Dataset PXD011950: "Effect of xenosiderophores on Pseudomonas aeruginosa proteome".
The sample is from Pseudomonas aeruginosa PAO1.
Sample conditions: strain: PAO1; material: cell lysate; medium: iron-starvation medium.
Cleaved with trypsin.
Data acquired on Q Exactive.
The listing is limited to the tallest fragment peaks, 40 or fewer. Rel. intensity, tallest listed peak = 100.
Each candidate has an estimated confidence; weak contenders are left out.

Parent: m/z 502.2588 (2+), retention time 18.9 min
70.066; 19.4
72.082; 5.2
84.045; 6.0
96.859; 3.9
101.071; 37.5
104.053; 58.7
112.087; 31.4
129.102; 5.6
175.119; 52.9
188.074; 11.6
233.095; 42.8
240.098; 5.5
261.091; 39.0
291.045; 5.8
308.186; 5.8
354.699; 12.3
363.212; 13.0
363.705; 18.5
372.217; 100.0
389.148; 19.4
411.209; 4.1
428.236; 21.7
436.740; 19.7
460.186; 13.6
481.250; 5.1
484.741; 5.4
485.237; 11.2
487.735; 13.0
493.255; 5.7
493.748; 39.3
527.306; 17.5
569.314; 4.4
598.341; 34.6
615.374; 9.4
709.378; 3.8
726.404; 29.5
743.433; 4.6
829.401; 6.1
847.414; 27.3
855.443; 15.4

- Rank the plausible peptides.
  MEQAVNRR [high, 99%]

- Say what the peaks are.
  y1 (175.12); y5 (615.37); y5++ (308.19); y6 (743.43); y6++ (372.22); y7++ (436.74); b2 (261.09); b3 (389.15); b4 (460.19); b7 (829.40); y3-NH3 (428.24); y4-NH3 (527.31); y5-NH3 (598.34); y6-NH3 (726.40); y6-NH3++ (363.71); y7-NH3 (855.44); a2 (233.10); p-H2O++ (493.26); p-NH3++ (493.75); immonium V (72.08); immonium E-H2O (84.05); immonium Q (101.07); immonium M (104.05); immonium R-NH3 (112.09)

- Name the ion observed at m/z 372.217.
  The ion at m/z 372.217 is y6++, corresponding to the last 6 residues (QAVNRR), charge 2+.

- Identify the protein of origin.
  protein-tyrosine-phosphatase (GUL26_20195, A0A6B1YD66), residues 1 to 8.

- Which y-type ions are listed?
  y1, y5, y6 and y7.

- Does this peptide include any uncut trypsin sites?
  Yes; the enzyme missed 1, after R7.